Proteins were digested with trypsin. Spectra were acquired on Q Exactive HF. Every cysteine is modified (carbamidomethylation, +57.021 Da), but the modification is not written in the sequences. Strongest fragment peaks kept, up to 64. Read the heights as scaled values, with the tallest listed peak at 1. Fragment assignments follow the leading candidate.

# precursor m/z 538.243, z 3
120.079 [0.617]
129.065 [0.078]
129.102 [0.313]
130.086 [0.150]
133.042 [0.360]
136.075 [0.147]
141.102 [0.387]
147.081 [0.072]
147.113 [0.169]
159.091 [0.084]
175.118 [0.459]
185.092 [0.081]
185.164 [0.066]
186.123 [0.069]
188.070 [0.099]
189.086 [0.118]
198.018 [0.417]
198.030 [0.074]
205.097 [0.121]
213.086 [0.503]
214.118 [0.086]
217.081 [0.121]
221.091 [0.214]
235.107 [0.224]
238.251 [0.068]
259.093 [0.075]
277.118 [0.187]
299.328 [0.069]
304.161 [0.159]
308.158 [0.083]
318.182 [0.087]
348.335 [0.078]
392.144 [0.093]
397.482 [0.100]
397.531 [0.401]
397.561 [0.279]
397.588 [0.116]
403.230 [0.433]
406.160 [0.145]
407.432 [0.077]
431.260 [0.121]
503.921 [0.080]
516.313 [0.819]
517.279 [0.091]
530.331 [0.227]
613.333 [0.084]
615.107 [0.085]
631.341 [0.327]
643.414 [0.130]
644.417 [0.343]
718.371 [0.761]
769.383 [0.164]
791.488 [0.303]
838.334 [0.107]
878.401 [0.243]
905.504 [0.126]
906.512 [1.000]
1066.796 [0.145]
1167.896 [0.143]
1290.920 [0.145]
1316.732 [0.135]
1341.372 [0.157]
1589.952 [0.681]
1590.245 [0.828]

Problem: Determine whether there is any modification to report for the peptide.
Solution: No modification to report.

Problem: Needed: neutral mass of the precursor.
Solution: Using (m/z − 1.00728) × 3, the mass is 1611.707 Da.

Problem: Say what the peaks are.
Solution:
175.118	y1 +R
304.161	y2 +E
403.230	y3 +V
516.313	y4 +L
631.341	y5 +D
718.371	y6 +S
878.401	y7 +C
217.081	b2 +TD
613.333	y5-H2O
189.086	a2
392.144	internal-DFE
406.160	internal-FEE
120.079	Imm-F
133.042	Imm-C(cam)

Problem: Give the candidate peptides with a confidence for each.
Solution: TDFEELCSDLVER
Confidence: very strong

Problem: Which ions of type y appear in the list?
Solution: y1, y2, y3, y4, y5, y6 and y7.

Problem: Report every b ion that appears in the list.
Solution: b2.